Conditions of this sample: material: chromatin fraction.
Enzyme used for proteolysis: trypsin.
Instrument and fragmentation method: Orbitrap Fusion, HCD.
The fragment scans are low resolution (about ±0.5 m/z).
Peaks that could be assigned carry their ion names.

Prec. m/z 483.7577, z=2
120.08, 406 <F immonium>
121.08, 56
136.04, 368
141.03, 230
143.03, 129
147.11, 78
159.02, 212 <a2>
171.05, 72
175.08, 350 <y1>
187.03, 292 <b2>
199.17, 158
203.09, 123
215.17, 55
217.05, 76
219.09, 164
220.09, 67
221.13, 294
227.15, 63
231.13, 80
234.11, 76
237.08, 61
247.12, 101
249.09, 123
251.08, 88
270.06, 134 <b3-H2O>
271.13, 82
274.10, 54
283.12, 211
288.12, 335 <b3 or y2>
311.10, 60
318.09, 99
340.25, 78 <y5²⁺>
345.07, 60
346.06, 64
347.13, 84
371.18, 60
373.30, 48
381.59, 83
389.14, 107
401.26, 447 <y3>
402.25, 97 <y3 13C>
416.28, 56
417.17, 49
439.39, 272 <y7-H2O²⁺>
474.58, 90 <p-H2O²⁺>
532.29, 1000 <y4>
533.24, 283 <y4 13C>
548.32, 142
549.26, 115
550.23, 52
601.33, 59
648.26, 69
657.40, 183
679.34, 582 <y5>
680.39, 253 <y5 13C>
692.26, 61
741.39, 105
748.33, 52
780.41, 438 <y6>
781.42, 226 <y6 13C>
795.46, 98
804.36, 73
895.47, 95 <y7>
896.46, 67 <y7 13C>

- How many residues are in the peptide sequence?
  The peptide has 8 residues.

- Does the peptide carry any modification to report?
  None to report.

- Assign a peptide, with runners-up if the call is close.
  ADTFMLLR (99%)

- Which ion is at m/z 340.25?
  Peak m/z 340.25 -> y5²⁺: the last 5 residues (FMLLR), charge 2+.

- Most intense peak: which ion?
  The signal at m/z 532.29 corresponds to y4, namely the last 4 residues (MLLR), charge 1+.

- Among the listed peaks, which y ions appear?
  y1, y3, y4, y5, y6 and y7.

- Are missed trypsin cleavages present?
  No, none.